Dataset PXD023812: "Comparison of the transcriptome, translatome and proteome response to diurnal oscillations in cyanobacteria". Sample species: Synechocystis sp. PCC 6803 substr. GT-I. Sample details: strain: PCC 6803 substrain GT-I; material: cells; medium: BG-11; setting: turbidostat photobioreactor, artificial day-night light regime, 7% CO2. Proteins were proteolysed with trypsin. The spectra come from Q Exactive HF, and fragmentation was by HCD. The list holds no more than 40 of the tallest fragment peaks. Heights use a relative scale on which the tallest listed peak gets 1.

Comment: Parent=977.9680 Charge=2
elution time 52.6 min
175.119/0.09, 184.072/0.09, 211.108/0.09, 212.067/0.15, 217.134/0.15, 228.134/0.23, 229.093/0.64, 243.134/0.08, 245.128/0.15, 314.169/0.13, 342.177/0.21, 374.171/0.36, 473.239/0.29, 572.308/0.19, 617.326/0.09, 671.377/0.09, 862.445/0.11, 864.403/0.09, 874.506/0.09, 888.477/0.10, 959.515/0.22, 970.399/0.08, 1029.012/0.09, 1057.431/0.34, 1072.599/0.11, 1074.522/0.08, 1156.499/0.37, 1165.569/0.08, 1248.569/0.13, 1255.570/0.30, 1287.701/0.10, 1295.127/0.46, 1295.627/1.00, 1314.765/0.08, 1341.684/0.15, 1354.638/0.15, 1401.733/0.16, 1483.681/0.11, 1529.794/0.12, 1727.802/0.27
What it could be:
#1 VQPFEVVVSDDSDDLYK (0.90)
Calculated monoisotopic mass: 1953.9208 Da; Explained intensity: 38%; Protein match: Slr1070 protein (slr1070, P72906); Taxon: Synechocystis sp.; Order not shown by the fragments: V1-Q2, P3-F4, D10-K17
Ions assigned:
970.399  y8
1057.431  y9 +S
1156.499  y10 +V
1255.570  y11 +V
1354.638  y12 +V
1483.681  y13 +E
1727.802  y15 +PF
864.403  y15²⁺
228.134  b2 +VQ
211.108  b2-NH3
374.171  internal PFE
473.239  internal PFEV
572.308  internal PFEVV
671.377  internal PFEVVV
Likely also present: ELAIQNSQIASAIALEER (2+), giving y1 175.119, b2 243.134, b3 314.169, y5 617.326, y8 888.477, y9 959.515, y10 1072.599, y13 1401.733, y14 1529.794